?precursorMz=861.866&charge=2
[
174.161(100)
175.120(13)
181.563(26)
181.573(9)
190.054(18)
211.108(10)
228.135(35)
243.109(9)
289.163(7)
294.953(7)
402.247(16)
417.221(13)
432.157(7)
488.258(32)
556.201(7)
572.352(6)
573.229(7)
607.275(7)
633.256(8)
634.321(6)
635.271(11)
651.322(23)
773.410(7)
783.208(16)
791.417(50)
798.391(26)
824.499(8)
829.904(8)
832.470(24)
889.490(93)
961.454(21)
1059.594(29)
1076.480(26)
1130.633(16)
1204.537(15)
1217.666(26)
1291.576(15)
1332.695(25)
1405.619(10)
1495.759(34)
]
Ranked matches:
- [Acetyl]-M[Oxidation]QNSQDYFYAQNR - 0.99
Calculated monoisotopic mass: 1721.7104 Da
Share of listed intensity explained: 27%
Cleavages seen: 12 of 12
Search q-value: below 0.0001
Source protein: Ribonucleotide reductase inhibitor protein SML1 (SML1, Q04964)
Taxon: Saccharomyces cerevisiae
Observed mass: 1721.717 Da
Annotation:
175.120  y1
190.054  b1
289.163  y2
417.221  y3
432.157  b3
488.258  y4
651.322  y5
798.391  y6
961.454  y7
1076.480  y8
1204.537  y9
1291.576  y10
1405.619  y11

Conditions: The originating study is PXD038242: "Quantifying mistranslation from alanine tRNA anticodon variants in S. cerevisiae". The sample was sourced from Saccharomyces cerevisiae. The peptides come from proteins digested with trypsin. Instrument: Orbitrap Eclipse (fragmentation by HCD).